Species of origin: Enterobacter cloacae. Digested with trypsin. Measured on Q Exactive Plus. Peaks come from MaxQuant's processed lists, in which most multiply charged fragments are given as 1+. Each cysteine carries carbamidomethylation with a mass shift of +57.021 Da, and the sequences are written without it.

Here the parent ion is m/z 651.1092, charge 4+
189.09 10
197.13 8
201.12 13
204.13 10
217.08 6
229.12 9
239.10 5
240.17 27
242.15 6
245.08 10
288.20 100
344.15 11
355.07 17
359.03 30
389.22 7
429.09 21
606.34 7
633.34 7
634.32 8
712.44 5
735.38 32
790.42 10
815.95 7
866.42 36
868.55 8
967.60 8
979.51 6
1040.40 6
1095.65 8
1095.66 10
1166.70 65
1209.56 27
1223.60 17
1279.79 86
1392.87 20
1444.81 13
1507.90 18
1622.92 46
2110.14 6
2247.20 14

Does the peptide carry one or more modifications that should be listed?
No, nothing to report.

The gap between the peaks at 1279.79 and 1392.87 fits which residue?
Gap: 113.08 | Match: leucine or isoleucine (L/I) | Residue mass: 113.08

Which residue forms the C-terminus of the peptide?
Lysine, K.

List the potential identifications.
#1 AAVIHNEMLDDILAQVRPLLGQGK: high

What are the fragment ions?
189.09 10 n/a
197.13 8 n/a
201.12 13 internal LD-28
204.13 10 y2
217.08 6 n/a
229.12 9 internal LD
239.10 5 n/a
240.17 27 n/a
242.15 6 b3
245.08 10 n/a
288.20 100 n/a
344.15 11 internal LDD
355.07 17 n/a
359.03 30 n/a
389.22 7 y4
429.09 21 n/a
606.34 7 b6
633.34 7 n/a
634.32 8 n/a
712.44 5 y7
735.38 32 b7
790.42 10 n/a
815.95 7 n/a
866.42 36 b8
868.55 8 n/a
967.60 8 y9
979.51 6 b9
1040.40 6 n/a
1095.65 8 n/a
1095.66 10 y10
1166.70 65 y11
1209.56 27 b11
1223.60 17 n/a
1279.79 86 y12
1392.87 20 y13
1444.81 13 n/a
1507.90 18 y14
1622.92 46 y15
2110.14 6 y19
2247.20 14 y20

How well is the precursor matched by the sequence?
Computed m/z 651.1100, giving -1.2 ppm error.

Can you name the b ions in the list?
b3, b6, b7, b8, b9 and b11.

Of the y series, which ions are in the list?
y2, y4, y7, y9, y10, y11, y12, y13, y14, y15, y19 and y20.